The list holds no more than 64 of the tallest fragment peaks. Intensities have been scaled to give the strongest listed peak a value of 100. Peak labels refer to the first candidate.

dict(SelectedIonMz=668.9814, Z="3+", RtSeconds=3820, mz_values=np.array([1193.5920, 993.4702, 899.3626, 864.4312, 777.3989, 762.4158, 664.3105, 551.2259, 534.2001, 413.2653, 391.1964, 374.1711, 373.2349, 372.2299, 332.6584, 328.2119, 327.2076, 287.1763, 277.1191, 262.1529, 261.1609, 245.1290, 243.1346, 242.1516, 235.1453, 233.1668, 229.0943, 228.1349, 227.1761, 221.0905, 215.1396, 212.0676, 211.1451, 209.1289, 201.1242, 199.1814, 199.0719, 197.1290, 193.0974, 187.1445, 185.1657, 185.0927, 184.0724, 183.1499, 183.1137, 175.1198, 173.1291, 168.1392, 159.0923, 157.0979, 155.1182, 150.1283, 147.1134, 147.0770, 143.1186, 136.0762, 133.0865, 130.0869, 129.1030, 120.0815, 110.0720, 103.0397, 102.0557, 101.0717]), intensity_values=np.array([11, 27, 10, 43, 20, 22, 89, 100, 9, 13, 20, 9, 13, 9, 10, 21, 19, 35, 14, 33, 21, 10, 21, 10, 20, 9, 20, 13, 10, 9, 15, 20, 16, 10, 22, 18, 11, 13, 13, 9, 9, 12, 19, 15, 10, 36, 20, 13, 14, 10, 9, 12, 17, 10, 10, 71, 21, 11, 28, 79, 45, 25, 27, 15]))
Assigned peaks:
ion	m/z
y1 +R	175.1198
y2 +S	262.1529
y3 +E	391.1964
y4 +C[+57.0215]	551.2259
y5 +I	664.3105
y5²⁺	332.6584
y6 +L	777.3989
y7 +S	864.4312
y8 +E	993.4702
y10 +SL	1193.5920
b2 +NN	229.0943
b8	899.3626
y2-NH3	245.1290
y3-NH3	374.1711
y4-NH3	534.2001
b2-NH3	212.0676
Imm-E	102.0557
Imm-H	110.0720
Potential peptides:
* NNDALHM[+15.9949]SLESLIC[+57.0215]ESR | 99%
Theoretical neutral mass: 2003.9041 Da; Precursor mass error: +9.1 ppm; Share of listed intensity explained: 40%; Bond coverage: 11 of 16; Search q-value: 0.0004; Organism: Homo sapiens

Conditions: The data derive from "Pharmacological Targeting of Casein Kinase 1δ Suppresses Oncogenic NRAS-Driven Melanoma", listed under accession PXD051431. Sample source (organism): Homo sapiens. Recorded for this sample: strain: SK-MEL-103; material: cells; treatment: bait: FLAG-S-NRAS Q61R; extract: tandem affinity purification (anti-FLAG then S-protein). The enzyme used for digestion was trypsin. Note that the data were acquired on Q Exactive with HCD fragmentation.